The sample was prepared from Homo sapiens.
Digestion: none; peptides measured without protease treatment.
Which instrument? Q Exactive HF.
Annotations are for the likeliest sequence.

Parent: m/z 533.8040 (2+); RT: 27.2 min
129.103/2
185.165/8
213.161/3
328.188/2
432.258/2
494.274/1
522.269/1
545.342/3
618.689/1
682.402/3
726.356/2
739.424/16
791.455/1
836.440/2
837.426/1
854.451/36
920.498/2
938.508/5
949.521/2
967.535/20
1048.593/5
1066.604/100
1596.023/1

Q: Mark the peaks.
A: {"y3 +REK": 432.258, "y4 +L": 545.342, "y5 +H": 682.402, "y6 +G": 739.424, "y7 +D": 854.451, "y8 +L": 967.535, "b2 +VL": 213.161, "b3 +D": 328.188, "b5 +GH": 522.269, "b7 +LR": 791.455, "b8 +E": 920.498, "y1-H2O": 129.103, "y7-H2O": 836.440, "y7-NH3": 837.426, "y8-H2O": 949.521, "a2": 185.165, "a5": 494.274, "parent": 1066.604}

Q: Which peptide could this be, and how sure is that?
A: VLDGHLREK
Probability: 99%

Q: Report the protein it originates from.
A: Desmoplakin (DSP, P15924), residues 1639 to 1647.

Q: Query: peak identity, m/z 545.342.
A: The peak at m/z 545.342 is y4: the last 4 residues (LREK), charge 1+.